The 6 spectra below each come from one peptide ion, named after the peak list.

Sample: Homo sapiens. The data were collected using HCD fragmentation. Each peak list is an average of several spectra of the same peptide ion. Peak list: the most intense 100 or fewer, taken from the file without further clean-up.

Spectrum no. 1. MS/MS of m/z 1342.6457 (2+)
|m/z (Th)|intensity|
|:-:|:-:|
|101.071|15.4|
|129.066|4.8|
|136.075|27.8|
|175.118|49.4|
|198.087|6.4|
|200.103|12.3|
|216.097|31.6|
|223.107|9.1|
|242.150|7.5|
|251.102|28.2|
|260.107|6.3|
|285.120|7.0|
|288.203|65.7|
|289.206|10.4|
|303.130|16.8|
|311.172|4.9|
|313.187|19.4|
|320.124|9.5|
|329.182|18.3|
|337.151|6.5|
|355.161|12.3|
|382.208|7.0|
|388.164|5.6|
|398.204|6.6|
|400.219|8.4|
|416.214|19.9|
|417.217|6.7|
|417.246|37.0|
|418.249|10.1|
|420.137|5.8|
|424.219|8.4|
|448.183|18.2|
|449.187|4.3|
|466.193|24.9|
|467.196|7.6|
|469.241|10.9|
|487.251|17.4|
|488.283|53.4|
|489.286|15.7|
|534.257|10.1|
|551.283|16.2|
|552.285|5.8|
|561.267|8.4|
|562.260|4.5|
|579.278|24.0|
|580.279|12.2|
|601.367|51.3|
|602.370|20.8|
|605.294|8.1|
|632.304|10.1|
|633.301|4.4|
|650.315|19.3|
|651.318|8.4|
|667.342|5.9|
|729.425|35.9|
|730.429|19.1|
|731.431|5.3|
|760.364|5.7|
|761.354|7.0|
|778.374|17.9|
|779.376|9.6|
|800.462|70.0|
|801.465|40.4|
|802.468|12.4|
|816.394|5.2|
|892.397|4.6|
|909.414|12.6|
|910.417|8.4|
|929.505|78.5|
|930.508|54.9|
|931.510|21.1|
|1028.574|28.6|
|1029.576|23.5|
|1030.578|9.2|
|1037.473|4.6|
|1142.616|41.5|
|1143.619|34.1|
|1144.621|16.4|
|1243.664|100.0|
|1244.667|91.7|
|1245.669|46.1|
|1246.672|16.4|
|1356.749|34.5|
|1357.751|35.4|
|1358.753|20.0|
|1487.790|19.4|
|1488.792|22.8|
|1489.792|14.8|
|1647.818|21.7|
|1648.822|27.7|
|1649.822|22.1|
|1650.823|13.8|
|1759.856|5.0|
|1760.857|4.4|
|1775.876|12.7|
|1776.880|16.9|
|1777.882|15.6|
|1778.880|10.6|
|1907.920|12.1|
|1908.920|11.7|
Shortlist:
1) YSSQLAQMQC(+57.02)MITNVEAQLAEIR - near certain
Order taken from the database: Y1-S2, S3-Q4
Marked peaks: 175.118 y1 | 288.203 y2 | 417.246 y3 | 488.283 y4 | 601.367 y5 | 729.425 y6 | 800.462 y7 | 929.505 y8 | 1028.574 y9 | 1142.616 y10 | 1243.664 y11 | 1356.749 y12 | 1487.790 y13 | 1647.818 y14 | 1775.876 y15 | 251.102 b2 | 466.193 b4 | 579.278 b5 | 650.315 b6 | 778.374 b7 | 909.414 b8 | 1037.473 b9 | 400.219 y3-NH3 | 320.124 b3-H2O | 448.183 b4-H2O | 561.267 b5-H2O | 632.304 b6-H2O | 760.364 b7-H2O | 761.354 b7-NH3 | 223.107 a2 | 551.283 a5 | 198.087 internal SQ-H2O | 200.103 internal AQ | 216.097 internal SQ | 242.150 internal QL | 260.107 internal QM | 285.120 internal SSQ-H2O | 303.130 internal SSQ | 311.172 internal SQL-H2O | 313.187 internal QLA | 329.182 internal SQL | 388.164 internal QMQ | 416.214 internal SSQL | 420.137 internal MQC(+57.02) | 101.071 imm(Q) | 136.075 imm(Y) | 289.206 y2 M+1 | 417.217 internal SSQL M+1 | 418.249 y3 M+1 | 449.187 b4-H2O M+1 | 467.196 b4 M+1 | 489.286 y4 M+1 | 552.285 a5 M+1 | 562.260 b5-H2O M+1 | 580.279 b5 M+1 | 602.370 y5 M+1 | 633.301 b6-H2O M+1 | 651.318 b6 M+1 | 730.429 y6 M+1 | 731.431 y6 M+2 | 779.376 b7 M+1 | 801.465 y7 M+1 | 802.468 y7 M+2 | 910.417 b8 M+1 | 930.508 y8 M+1 | 931.510 y8 M+2 | 1029.576 y9 M+1 | 1030.578 y9 M+2 | 1143.619 y10 M+1 | 1144.621 y10 M+2 | 1244.667 y11 M+1 | 1245.669 y11 M+2 | 1246.672 y11 M+3 | 1357.751 y12 M+1 | 1358.753 y12 M+2 | 1488.792 y13 M+1 | 1489.792 y13 M+2 | 1648.822 y14 M+1 | 1649.822 y14 M+2 | 1650.823 y14 M+3 | 1776.880 y15 M+1 | 1777.882 y15 M+2 | 1778.880 y15 M+3

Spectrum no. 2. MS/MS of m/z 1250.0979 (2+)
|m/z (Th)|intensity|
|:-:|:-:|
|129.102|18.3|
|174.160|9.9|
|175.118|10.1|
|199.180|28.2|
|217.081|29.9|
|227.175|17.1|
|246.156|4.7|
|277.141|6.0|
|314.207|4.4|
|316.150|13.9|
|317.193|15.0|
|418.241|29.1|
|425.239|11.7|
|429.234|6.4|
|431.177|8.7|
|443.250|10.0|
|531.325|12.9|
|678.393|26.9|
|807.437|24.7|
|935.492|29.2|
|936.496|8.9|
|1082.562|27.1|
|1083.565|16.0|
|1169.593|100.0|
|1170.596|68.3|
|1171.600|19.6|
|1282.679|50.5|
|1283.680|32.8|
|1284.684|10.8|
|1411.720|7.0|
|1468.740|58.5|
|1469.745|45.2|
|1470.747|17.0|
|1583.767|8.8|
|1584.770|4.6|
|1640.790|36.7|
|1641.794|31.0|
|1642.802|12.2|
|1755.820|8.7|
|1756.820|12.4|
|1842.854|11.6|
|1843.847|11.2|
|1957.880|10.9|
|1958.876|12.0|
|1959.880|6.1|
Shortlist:
1) LISEVDSDGDGEISFQEFLTAAR - near certain
Order taken from the database: none
Marked peaks: 175.118 y1 | 246.156 y2 | 317.193 y3 | 418.241 y4 | 531.325 y5 | 678.393 y6 | 807.437 y7 | 935.492 y8 | 1082.562 y9 | 1169.593 y10 | 1282.679 y11 | 1411.720 y12 | 1468.740 y13 | 1583.767 y14 | 1640.790 y15 | 1755.820 y16 | 1842.854 y17 | 1957.880 y18 | 227.175 b2 | 314.207 b3 | 443.250 b4 | 425.239 b4-H2O | 199.180 a2 | 217.081 internal SE | 316.150 internal SEV | 429.234 internal ISEV | 431.177 internal SEVD | 936.496 y8 M+1 | 1083.565 y9 M+1 | 1170.596 y10 M+1 | 1171.600 y10 M+2 | 1283.680 y11 M+1 | 1284.684 y11 M+2 | 1469.745 y13 M+1 | 1470.747 y13 M+2 | 1584.770 y14 M+1 | 1641.794 y15 M+1 | 1642.802 y15 M+2 | 1756.820 y16 M+1 | 1843.847 y17 M+1 | 1958.876 y18 M+1 | 1959.880 y18 M+2

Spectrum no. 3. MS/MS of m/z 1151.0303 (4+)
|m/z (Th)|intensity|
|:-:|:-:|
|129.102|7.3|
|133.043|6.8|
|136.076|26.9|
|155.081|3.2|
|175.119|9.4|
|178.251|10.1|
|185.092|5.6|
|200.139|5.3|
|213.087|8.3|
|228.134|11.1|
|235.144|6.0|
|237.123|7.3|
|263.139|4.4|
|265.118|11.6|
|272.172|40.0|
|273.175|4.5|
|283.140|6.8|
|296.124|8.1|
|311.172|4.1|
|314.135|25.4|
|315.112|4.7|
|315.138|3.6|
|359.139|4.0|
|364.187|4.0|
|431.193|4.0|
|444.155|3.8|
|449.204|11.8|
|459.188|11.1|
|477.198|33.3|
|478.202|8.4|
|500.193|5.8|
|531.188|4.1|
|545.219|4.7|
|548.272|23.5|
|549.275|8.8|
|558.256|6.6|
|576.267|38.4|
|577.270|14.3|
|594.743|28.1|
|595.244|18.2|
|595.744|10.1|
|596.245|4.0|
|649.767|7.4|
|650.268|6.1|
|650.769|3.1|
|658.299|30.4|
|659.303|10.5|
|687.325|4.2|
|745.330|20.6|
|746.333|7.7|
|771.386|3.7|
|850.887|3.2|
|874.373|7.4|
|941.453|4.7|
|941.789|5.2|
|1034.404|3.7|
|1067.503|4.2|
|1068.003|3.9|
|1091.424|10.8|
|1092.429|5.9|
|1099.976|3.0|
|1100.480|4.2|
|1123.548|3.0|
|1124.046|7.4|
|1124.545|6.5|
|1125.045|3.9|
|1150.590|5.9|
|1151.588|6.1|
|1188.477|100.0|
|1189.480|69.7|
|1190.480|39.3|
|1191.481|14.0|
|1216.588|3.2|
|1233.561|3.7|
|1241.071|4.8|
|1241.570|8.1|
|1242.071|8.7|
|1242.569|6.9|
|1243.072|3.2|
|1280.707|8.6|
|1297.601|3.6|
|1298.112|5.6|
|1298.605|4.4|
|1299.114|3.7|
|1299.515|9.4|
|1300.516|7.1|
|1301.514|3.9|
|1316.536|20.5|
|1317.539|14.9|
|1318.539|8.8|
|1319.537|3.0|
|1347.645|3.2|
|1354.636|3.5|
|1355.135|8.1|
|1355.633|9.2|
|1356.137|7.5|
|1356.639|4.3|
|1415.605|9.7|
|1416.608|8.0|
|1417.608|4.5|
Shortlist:
1) PDTYVPTC(+57.02)WLLNNC(+57.02)HPTPGLSGINLTTYVQPGC(+57.02)ESPC(+57.02)EPR - near certain
Order taken from the database: P1-D2, P6-G22, L25-Y28, P36-E38
Marked peaks: 175.119 y1 | 272.172 y2 | 658.299 y5 | 745.330 y6 | 874.373 y7 | 1034.404 y8 | 1091.424 y9 | 1188.477 y10 | 594.743 y10(2+) | 1316.536 y11 | 1415.605 y12 | 213.087 b2 | 314.135 b3 | 477.198 b4 | 576.267 b5 | 1241.071 b22(2+) | 1297.601 b23(2+) | 1354.636 b24(2+) | 1299.515 y11-NH3 | 649.767 y11-H2O(2+) | 296.124 b3-H2O | 459.188 b4-H2O | 558.256 b5-H2O | 185.092 a2 | 449.204 a4 | 548.272 a5 | 155.081 internal PG | 200.139 internal LN-CO | 228.134 internal LN | 235.144 internal YV-CO | 237.123 internal TY-CO | 263.139 internal YV | 265.118 internal TY | 283.140 internal QPG | 315.112 internal PGC(+57.02) | 359.139 internal PTC(+57.02) | 364.187 internal TYV | 444.155 internal PGC(+57.02)E | 531.188 internal PGC(+57.02)ES | 545.219 internal PTC(+57.02)W | 771.386 internal PTC(+57.02)WLL | 133.043 imm(C(cam)) | 136.076 imm(Y) | 273.175 y2 M+1 | 315.138 b3 M+1 | 478.202 b4 M+1 | 549.275 a5 M+1 | 577.270 b5 M+1 | 595.244 y10(2+) M+1 | 595.744 y10(2+) M+2 | 596.245 y10(2+) M+3 | 650.268 y11-H2O(2+) M+1 | 650.769 y11-H2O(2+) M+2 | 659.303 y5 M+1 | 746.333 y6 M+1 | 1092.429 y9 M+1 | 1189.480 y10 M+1 | 1190.480 y10 M+2 | 1191.481 y10 M+3 | 1241.570 b22(2+) M+1 | 1242.071 b22(2+) M+2 | 1242.569 b22(2+) M+3 | 1298.112 b23(2+) M+1 | 1298.605 b23(2+) M+2 | 1299.114 b23(2+) M+3 | 1300.516 y11-NH3 M+1 | 1301.514 y11-NH3 M+2 | 1317.539 y11 M+1 | 1318.539 y11 M+2 | 1319.537 y11 M+3 | 1355.135 b24(2+) M+1 | 1355.633 b24(2+) M+2 | 1356.137 b24(2+) M+3 | 1416.608 y12 M+1 | 1417.608 y12 M+2

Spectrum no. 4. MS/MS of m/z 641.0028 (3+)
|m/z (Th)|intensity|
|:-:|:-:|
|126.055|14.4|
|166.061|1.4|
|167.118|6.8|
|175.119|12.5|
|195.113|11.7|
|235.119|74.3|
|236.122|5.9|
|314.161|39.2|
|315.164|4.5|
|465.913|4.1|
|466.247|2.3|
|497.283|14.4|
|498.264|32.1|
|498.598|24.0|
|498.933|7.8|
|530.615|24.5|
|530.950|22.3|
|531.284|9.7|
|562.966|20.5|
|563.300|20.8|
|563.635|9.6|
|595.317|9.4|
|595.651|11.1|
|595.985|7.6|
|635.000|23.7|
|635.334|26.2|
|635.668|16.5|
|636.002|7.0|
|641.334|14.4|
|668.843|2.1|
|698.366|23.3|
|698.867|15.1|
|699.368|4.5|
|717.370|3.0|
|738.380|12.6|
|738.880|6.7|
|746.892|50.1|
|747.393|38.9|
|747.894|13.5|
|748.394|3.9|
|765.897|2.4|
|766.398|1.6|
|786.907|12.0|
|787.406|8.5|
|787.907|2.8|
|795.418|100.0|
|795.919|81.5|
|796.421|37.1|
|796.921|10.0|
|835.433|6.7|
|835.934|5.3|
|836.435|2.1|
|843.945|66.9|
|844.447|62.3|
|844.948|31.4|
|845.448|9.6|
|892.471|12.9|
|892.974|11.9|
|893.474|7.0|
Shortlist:
1) HPPPPPFQNQQRPPQR - very likely
Order taken from the database: P6-R12, P13-Q15
Marked peaks: 175.119 y1 | 497.283 y4 | 698.366 y11(2+) | 746.892 y12(2+) | 795.418 y13(2+) | 530.615 y13(3+) | 843.945 y14(2+) | 562.966 y14(3+) | 892.471 y15(2+) | 595.317 y15(3+) | 235.119 b2 | 738.380 y12-NH3(2+) | 786.907 y13-NH3(2+) | 835.433 y14-NH3(2+) | 314.161 b3-H2O | 635.000 precursor-H2O(3+) | 167.118 internal PP-CO | 195.113 internal PP | 236.122 b2 M+1 | 315.164 b3-H2O M+1 | 530.950 y13(3+) M+1 | 531.284 y13(3+) M+2 | 563.300 y14(3+) M+1 | 563.635 y14(3+) M+2 | 595.651 y15(3+) M+1 | 595.985 y15(3+) M+2 | 635.334 precursor-H2O(3+) M+1 | 635.668 precursor-H2O(3+) M+2 | 636.002 precursor-H2O(3+) M+3 | 698.867 y11(2+) M+1 | 699.368 y11(2+) M+2 | 738.880 y12-NH3(2+) M+1 | 747.393 y12(2+) M+1 | 747.894 y12(2+) M+2 | 748.394 y12(2+) M+3 | 787.406 y13-NH3(2+) M+1 | 787.907 y13-NH3(2+) M+2 | 795.919 y13(2+) M+1 | 796.421 y13(2+) M+2 | 796.921 y13(2+) M+3 | 835.934 y14-NH3(2+) M+1 | 836.435 y14-NH3(2+) M+2 | 844.447 y14(2+) M+1 | 844.948 y14(2+) M+2 | 845.448 y14(2+) M+3 | 892.974 y15(2+) M+1 | 893.474 y15(2+) M+2

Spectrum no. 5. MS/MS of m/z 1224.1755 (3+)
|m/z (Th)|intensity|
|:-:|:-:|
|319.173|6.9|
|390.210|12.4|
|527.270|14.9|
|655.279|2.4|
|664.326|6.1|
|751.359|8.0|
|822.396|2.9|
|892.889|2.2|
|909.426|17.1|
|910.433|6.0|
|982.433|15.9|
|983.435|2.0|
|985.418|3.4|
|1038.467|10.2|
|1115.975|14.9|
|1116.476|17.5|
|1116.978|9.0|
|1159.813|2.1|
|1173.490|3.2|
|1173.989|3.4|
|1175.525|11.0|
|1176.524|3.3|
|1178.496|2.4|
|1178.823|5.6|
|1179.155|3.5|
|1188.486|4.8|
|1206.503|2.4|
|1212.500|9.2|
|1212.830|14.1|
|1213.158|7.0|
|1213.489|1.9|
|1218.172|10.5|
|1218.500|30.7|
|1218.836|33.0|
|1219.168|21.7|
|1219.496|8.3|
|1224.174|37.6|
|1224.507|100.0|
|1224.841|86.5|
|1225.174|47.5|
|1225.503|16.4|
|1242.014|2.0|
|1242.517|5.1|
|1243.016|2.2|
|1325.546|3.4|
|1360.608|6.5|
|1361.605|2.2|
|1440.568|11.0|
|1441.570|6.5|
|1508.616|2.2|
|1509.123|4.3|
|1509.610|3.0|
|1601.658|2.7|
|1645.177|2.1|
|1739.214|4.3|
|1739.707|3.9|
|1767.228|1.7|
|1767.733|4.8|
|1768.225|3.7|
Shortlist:
1) HGSTSGQSSSSGQHDSSSGQSSSYGQHESASHHASGR - very likely
Order taken from the database: G2-Q7, S8-Q13, G19-Q20, S21-Y24, G25-Q26, S35-R37
Marked peaks: 319.173 y3 | 390.210 y4 | 527.270 y5 | 664.326 y6 | 751.359 y7 | 822.396 y8 | 909.426 y9 | 1038.467 y10 | 1175.525 y11 | 1360.608 y13 | 892.889 y17(2+) | 985.418 y19(2+) | 1115.975 y22(2+) | 1173.490 y23(2+) | 1242.014 y24(2+) | 1508.616 y30(2+) | 1767.228 y36(2+) | 1178.496 y36(3+) | 655.279 b7 | 1188.486 b13 | 1325.546 b14 | 1440.568 b15 | 1767.733 y17-NH3 | 1218.172 precursor-H2O(3+) | 1218.500 precursor-NH3(3+) | 1224.174 precursor(3+) | 910.433 y9 M+1 | 1116.476 y22(2+) M+1 | 1116.978 y22(2+) M+2 | 1173.989 y23(2+) M+1 | 1176.524 y11 M+1 | 1178.823 y36(3+) M+1 | 1179.155 y36(3+) M+2 | 1218.836 precursor-NH3(3+) M+1 | 1219.168 precursor-NH3(3+) M+2 | 1219.496 precursor-NH3(3+) M+3 | 1224.507 precursor(3+) M+1 | 1224.841 precursor(3+) M+2 | 1225.174 precursor(3+) M+3 | 1242.517 y24(2+) M+1 | 1243.016 y24(2+) M+2 | 1361.605 y13 M+1 | 1441.570 b15 M+1 | 1509.123 y30(2+) M+1 | 1509.610 y30(2+) M+2

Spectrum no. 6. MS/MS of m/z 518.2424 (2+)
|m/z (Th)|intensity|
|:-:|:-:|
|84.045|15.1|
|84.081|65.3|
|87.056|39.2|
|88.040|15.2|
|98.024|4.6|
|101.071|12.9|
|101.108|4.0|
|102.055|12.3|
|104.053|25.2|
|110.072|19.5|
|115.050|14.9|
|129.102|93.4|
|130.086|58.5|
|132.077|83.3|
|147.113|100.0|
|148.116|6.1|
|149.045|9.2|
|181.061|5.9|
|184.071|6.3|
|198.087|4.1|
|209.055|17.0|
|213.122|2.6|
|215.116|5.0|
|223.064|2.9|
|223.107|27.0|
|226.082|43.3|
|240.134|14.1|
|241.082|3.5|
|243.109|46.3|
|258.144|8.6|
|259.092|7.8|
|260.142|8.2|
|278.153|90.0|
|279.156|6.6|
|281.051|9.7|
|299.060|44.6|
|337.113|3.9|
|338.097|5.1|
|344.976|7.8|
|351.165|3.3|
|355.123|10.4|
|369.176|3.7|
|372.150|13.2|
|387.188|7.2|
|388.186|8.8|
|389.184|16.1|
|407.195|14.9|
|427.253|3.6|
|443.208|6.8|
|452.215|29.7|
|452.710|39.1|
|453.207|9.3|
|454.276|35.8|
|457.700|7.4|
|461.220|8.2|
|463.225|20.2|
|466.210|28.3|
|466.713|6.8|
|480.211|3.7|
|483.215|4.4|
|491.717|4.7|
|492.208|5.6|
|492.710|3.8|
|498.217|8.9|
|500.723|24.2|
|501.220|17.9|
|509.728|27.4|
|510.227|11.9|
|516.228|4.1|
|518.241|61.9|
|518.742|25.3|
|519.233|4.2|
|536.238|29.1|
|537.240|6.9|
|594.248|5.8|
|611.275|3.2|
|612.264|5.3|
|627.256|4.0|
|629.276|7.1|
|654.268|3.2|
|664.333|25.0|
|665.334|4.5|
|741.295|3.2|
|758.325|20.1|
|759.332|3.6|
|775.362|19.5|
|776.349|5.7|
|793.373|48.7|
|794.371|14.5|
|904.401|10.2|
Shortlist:
1) NQEKEEMK - near certain
Order taken from the database: none
Marked peaks: 147.113 y1 | 278.153 y2 | 407.195 y3 | 536.238 y4 | 664.333 y5 | 793.373 y6 | 461.220 y7(2+) | 243.109 b2 | 372.150 b3 | 758.325 b6 | 129.102 y1-H2O | 130.086 y1-NH3 | 260.142 y2-H2O | 389.184 y3-H2O | 775.362 y6-H2O | 776.349 y6-NH3 | 388.186 y6-H2O(2+) | 904.401 y7-NH3 | 452.215 y7-H2O(2+) | 452.710 y7-NH3(2+) | 226.082 b2-NH3 | 355.123 b3-NH3 | 483.215 b4-NH3 | 611.275 b5-H2O | 612.264 b5-NH3 | 87.056 a1 | 215.116 a2 | 509.728 precursor-NH3(2+) | 518.241 precursor(2+) | 240.134 internal EK-H2O | 241.082 internal EE-H2O | 258.144 internal EK | 259.092 internal EE | 369.176 internal EKE-H2O | 387.188 internal EKE | 516.228 internal EKEE | 84.045 imm(E-H2O) | 84.081 imm(K-NH3) | 101.071 imm(Q) | 101.108 imm(K) | 102.055 imm(E) | 104.053 imm(M) | 148.116 y1 M+1 | 279.156 y2 M+1 | 453.207 y7-NH3(2+) M+1 | 510.227 precursor-NH3(2+) M+1 | 518.742 precursor(2+) M+1 | 537.240 y4 M+1 | 665.334 y5 M+1 | 759.332 b6 M+1 | 794.371 y6 M+1